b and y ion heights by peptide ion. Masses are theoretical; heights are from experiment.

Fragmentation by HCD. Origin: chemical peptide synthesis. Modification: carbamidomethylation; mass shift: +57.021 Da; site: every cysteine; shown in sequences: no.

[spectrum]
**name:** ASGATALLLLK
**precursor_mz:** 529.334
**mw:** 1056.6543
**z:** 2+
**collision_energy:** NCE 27
147.113 | 12 y1
159.076 | 51 b2
216.098 | 22 b3
260.197 | 13 y2
287.135 | 23 b4
373.281 | 13 y3
386.271 | 6 y7²⁺
388.183 | 7 b5
421.789 | 3 y8²⁺
459.220 | 3 b6
486.365 | 15 y4
493.816 | 12 y10²⁺
572.304 | 3 b7
599.449 | 24 y5
670.486 | 47 y6
685.388 | 3 b8
771.534 | 92 y7
798.472 | 3 b9
842.571 | 20 y8
899.592 | 100 y9
986.624 | 14 y10

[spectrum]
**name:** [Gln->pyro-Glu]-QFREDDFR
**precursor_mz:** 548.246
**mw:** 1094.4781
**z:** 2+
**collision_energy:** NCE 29
175.119 | 6 y1
259.108 | 1 b2
322.187 | 100 y2
415.209 | 2 b3
437.214 | 8 y3
552.241 | 4 y4
659.278 | 10 b5
681.284 | 4 y5
774.305 | 87 b6
921.374 | 4 b7

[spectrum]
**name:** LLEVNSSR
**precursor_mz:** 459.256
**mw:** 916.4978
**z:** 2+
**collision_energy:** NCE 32
175.119 | 4 y1
227.175 | 21 b2
262.151 | 2 y2
349.183 | 5 y3
356.218 | 4 b3
463.226 | 19 y4
562.294 | 35 y5
691.337 | 100 y6
804.421 | 22 y7

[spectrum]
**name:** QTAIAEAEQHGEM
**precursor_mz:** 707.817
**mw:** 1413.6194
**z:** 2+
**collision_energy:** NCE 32
150.058 | 8 y1
230.114 | 61 b2
301.151 | 33 b3
414.235 | 7 b4
473.181 | 72 y4
601.240 | 11 y5
730.282 | 18 y6
801.320 | 45 y7
930.362 | 39 y8
1001.399 | 100 y9
1114.483 | 24 y10
1185.521 | 33 y11
1286.568 | 7 y12

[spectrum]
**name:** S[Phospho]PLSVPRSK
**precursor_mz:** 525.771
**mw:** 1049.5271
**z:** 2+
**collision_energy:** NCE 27
147.113 | 1 y1
234.145 | 2 y2
265.058 | 3 b2
378.142 | 20 b3
393.745 | 15 y7²⁺
442.272 | 48 y8²⁺
452.718 | 1 b8²⁺
465.174 | 4 b4
487.299 | 38 y4
586.367 | 17 y5
673.399 | 100 y6
786.483 | 11 y7

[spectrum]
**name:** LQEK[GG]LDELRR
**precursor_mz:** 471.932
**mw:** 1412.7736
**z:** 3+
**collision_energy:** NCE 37
175.119 | 60 y1
222.656 | 27 y3²⁺
242.150 | 18 b2
287.177 | 43 y4²⁺
331.220 | 4 y2
344.690 | 9 y5²⁺
401.233 | 23 y6²⁺
444.304 | 10 y3
522.301 | 45 y7²⁺
573.347 | 31 y4
586.823 | 100 y8²⁺
613.330 | 4 b4
650.852 | 67 y9²⁺
688.374 | 10 y5
801.458 | 6 y6

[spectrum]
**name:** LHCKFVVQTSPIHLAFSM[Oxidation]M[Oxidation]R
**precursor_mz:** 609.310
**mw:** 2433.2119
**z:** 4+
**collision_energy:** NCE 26
175.119 | 36 y1
251.150 | 91 b2
393.210 | 27 b6²⁺
442.744 | 55 b7²⁺
506.773 | 9 b8²⁺
512.739 | 18 y8²⁺
516.610 | 82 b13³⁺
554.305 | 36 b14³⁺
556.222 | 27 y4
577.984 | 27 b15³⁺
600.813 | 82 b10²⁺
617.807 | 36 y10²⁺
649.340 | 9 b11²⁺
661.323 | 27 y11²⁺
703.290 | 45 y5
705.882 | 36 b12²⁺
711.847 | 100 y12²⁺
728.697 | 100 y18³⁺
775.876 | 55 y13²⁺
785.413 | 36 b6
825.411 | 36 y14²⁺
884.481 | 9 b7
887.411 | 36 y7

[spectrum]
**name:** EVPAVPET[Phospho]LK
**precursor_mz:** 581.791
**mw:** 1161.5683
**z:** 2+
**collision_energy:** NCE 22
229.118 | 6 b2
467.736 | 100 y8²⁺
496.277 | 3 b5
667.306 | 20 y5
766.375 | 2 y6
837.412 | 1 y7
934.465 | 17 y8
1033.533 | 1 y9

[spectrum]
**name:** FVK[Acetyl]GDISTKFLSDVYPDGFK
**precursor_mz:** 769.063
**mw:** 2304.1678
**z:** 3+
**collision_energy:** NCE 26
147.113 | 4 y1
247.144 | 21 b2
351.203 | 14 y3
417.250 | 32 b3
509.782 | 2 b9²⁺
563.282 | 31 y5
583.316 | 8 b10²⁺
589.298 | 6 b5
639.858 | 6 b11²⁺
644.316 | 2 y11²⁺
683.374 | 1 b12²⁺
702.382 | 5 b6
708.364 | 5 y12²⁺
726.346 | 21 y6
740.888 | 6 b13²⁺
758.888 | 4 y13²⁺
789.414 | 2 b7
790.422 | 4 b14²⁺
802.404 | 13 y14²⁺
825.414 | 12 y7
858.946 | 18 y15²⁺
890.462 | 3 b8
916.459 | 8 y16²⁺
920.480 | 1 b16²⁺
940.441 | 14 y8
944.970 | 77 y17²⁺
1018.557 | 5 b9
1027.473 | 42 y9
1030.023 | 100 y18²⁺
1079.557 | 6 y19²⁺
1080.038 | 6 b19²⁺
1140.557 | 16 y10
1165.625 | 4 b10
1287.626 | 13 y11
1415.721 | 2 y12

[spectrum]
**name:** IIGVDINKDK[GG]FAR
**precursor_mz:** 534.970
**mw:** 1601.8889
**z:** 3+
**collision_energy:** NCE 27
227.175 | 7 b2
284.197 | 2 b3
496.767 | 2 y7²⁺
553.309 | 4 y8²⁺
610.823 | 12 y9²⁺
635.362 | 2 y4
660.357 | 4 y10²⁺
688.868 | 100 y11²⁺
745.410 | 21 y12²⁺
750.389 | 3 y5
878.484 | 1 y6
992.527 | 3 y7

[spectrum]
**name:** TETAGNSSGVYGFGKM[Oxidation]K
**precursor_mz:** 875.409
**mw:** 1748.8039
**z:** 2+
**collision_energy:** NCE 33
147.113 | 4 y1
231.098 | 100 b2
294.148 | 27 y2
332.145 | 48 b3
403.182 | 5 b4
422.243 | 6 y3
460.204 | 4 b5
479.265 | 31 y4
574.247 | 6 b6
626.333 | 13 y5
661.279 | 4 b7
674.322 | 20 y13²⁺
683.354 | 50 y6
709.840 | 15 y14²⁺
760.364 | 35 y15²⁺
846.418 | 61 y7
945.486 | 6 y8
1002.508 | 27 y9
1089.540 | 35 y10
1176.572 | 36 y11
1290.615 | 15 y12
1347.636 | 35 y13
1418.673 | 14 y14
1519.721 | 5 y15

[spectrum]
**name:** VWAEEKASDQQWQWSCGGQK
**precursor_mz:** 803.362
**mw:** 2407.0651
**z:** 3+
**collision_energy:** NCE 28
147.113 | 14 y1
286.155 | 81 b2
332.193 | 6 y3
357.192 | 12 b3
389.214 | 16 y4
486.235 | 9 b4
549.245 | 21 y5
568.751 | 4 y9²⁺
636.277 | 66 y6
636.796 | 11 b11²⁺
729.836 | 9 b12²⁺
743.372 | 3 b6
814.409 | 4 b7
822.356 | 100 y7
950.415 | 53 y8
961.926 | 4 y16²⁺
1016.468 | 3 b9
1026.447 | 4 y17²⁺
1061.966 | 40 y18²⁺
1136.494 | 28 y9
1144.527 | 9 b10
1272.585 | 16 b11